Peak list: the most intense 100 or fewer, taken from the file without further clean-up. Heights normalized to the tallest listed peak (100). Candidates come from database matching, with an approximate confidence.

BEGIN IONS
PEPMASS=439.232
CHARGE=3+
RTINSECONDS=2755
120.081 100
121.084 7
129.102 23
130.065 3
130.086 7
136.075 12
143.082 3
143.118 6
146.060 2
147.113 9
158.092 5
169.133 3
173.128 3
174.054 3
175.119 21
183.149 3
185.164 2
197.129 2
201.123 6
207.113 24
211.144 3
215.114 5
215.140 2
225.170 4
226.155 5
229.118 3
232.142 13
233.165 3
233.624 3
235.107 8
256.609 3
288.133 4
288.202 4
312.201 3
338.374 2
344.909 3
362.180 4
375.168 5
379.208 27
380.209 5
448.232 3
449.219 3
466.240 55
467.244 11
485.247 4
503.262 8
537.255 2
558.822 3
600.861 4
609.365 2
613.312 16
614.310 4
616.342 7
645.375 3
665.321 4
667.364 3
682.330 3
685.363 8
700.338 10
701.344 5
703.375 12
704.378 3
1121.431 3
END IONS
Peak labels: 120.081 imm F; 121.084 imm F 13C; 158.092 y1-NH3; 173.128 internal-SL-CO; 175.119 y1; 201.123 internal-SL; 207.113 internal-SF-CO; 215.114 y2-NH3; 226.155 b2; 232.142 y2; 233.624 y4++; 235.107 internal-SF; 288.133 internal-PW[Trp->Kynurenin]; 362.180 y3-NH3; 375.168 internal-PW[Trp->Kynurenin]S; 379.208 y3; 380.209 y3 13C; 448.232 y4-H2O; 449.219 y4-NH3; 466.240 y4; 467.244 y4 13C; 485.247 b4-H2O; 503.262 b4; 537.255 y9-NH3++; 613.312 y5; 614.310 y5 13C; 616.342 b5; 682.330 y6-H2O; 685.363 b6-H2O; 700.338 y6; 701.344 y6 13C; 703.375 b6; 704.378 b6 13C
Proposed sequence: KPW[Trp->Kynurenin]SLSFSFGR - 90%
Elemental formula: C62H90N16O16
Matched intensity: 75%
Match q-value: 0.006
Order taken from the database: K1-P2, W3-S4

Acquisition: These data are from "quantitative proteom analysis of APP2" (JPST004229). The sample originates from Arabidopsis thaliana. The protease here was trypsin. The peptide ions were fragmented by HCD; the mass spectrometer was Orbitrap Exploris 480.